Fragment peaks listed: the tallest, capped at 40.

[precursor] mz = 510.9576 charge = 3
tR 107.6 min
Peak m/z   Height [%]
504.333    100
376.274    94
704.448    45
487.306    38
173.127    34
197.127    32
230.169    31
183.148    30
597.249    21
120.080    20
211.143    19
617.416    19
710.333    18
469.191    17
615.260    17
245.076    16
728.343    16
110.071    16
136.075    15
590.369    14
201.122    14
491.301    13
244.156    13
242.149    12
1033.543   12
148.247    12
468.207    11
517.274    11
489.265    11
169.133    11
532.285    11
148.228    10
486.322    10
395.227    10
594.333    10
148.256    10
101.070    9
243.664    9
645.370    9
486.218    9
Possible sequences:
1. QLEDELVSLQK[+229.1629], 0.99
Monoisotopic mass: 1529.8504 Da; Precursor mass error: +0.4 ppm; Intensity explained: 66%; Neutral mass: 1529.851 Da; Order taken from the database: Q1-L2, E3-D4
What each peak is: 101.070 a1, 173.127 internal-SL-28, 201.122 internal-SL, 230.169 cleaved tag, 242.149 b2, 244.156 y2-17^2, 245.076 internal-ED, 376.274 y1, 468.207 b4-18, 469.191 b4-17, 486.218 b4, 486.322 y2-18, 487.306 y2-17, 504.333 y2, 597.249 b5-18, 615.260 b5, 617.416 y3, 704.448 y4, 710.333 b6-18, 728.343 b6

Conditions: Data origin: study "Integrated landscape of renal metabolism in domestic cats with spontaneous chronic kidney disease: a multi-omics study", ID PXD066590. organism=Felis catus. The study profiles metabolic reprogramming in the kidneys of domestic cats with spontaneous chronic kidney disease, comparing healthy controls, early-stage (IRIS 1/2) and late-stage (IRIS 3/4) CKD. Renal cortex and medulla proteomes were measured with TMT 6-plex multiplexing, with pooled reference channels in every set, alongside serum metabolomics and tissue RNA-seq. Sample details: material: kidney cortex. Digestion enzyme: trypsin. Run on Orbitrap Fusion Lumos.